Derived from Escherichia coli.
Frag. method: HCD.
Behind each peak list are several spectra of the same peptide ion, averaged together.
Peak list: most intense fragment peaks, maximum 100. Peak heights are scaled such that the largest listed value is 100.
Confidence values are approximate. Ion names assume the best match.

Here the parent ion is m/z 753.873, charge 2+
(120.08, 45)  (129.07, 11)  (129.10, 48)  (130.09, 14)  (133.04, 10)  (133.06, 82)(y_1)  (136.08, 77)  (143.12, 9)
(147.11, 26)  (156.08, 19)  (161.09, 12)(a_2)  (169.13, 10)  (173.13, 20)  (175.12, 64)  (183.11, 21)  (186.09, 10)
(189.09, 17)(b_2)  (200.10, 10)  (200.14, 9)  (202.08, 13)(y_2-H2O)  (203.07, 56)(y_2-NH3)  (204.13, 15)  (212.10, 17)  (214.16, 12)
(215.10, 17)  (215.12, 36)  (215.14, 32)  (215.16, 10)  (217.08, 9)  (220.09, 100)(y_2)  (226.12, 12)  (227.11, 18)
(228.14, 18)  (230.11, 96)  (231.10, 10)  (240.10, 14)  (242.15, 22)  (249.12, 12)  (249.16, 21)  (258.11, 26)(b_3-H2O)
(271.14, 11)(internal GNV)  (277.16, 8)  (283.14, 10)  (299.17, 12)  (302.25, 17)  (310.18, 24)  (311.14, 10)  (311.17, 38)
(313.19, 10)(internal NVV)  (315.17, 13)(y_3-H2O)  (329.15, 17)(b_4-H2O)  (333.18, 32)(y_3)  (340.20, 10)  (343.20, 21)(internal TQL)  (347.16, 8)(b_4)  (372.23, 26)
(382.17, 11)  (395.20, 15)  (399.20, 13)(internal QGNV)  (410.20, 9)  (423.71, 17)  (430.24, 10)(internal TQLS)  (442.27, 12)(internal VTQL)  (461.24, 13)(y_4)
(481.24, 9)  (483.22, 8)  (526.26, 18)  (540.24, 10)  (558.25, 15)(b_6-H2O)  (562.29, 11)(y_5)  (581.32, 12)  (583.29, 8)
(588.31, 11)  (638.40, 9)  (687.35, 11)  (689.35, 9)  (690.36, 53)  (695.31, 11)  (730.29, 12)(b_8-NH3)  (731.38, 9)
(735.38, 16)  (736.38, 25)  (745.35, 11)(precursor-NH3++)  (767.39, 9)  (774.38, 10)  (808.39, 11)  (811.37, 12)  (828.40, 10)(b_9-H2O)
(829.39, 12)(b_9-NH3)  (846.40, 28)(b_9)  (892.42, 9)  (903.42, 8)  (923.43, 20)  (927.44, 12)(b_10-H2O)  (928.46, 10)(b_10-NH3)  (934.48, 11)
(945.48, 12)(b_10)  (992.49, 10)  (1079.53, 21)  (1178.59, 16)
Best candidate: TSSATQGNVVTQLSN
How sure: 0.99
Modified residues: none
Source protein: Flagellar hook-associated protein 1 (flgK, P33235)
Location: 488-502